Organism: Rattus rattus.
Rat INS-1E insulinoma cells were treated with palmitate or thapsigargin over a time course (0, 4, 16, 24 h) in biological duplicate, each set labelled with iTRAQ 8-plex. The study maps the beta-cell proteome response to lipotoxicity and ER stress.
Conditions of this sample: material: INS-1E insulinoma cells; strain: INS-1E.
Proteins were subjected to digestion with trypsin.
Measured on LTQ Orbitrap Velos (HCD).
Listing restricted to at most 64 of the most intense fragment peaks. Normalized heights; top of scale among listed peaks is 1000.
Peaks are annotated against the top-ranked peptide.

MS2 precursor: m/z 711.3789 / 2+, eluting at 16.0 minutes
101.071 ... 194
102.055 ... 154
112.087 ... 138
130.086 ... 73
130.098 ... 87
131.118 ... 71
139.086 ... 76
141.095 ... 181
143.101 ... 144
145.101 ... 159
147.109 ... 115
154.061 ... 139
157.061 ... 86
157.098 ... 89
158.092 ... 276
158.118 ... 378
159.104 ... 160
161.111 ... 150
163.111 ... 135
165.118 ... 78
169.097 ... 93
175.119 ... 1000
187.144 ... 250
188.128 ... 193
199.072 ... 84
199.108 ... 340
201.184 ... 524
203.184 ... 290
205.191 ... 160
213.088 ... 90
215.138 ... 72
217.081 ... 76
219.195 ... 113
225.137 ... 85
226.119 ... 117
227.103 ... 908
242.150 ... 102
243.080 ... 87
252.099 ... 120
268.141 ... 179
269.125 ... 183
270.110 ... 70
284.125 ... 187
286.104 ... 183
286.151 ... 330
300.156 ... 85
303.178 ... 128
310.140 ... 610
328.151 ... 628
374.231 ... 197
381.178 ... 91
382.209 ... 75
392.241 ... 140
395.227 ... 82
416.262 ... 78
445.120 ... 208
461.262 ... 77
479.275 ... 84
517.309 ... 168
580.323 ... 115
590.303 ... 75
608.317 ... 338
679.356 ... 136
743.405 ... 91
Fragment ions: {"175.119": "y1", "303.178": "y2", "416.262": "y3", "517.309": "y4", "743.405": "y6", "392.241": "b1", "479.275": "b2", "608.317": "b3", "679.356": "b4", "158.092": "y1-NH3", "286.151": "y2-NH3", "461.262": "b2-H2O", "590.303": "b3-H2O", "580.323": "a3", "310.140": "int. PET-H2O", "328.151": "int. PET", "101.071": "imm Q", "102.055": "imm E", "112.087": "imm R-NH3"}
Peptide: [iTRAQ8plex]-SSEAPETLQR
ID confidence: 0.99
Alternative assignments: none found
Molecular formula: C52[13C]7H100N17[15N]O22; Calculated mass: 1420.7465 Da; Precursor mass error: -2.3 ppm; Matched intensity: 39%; Bond coverage: 8 of 9; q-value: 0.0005; Protein: Threonine--tRNA ligase, mitochondrial (Tars2, Q68FW7); Protein positions: 271-280; Order taken from the database: P5-E6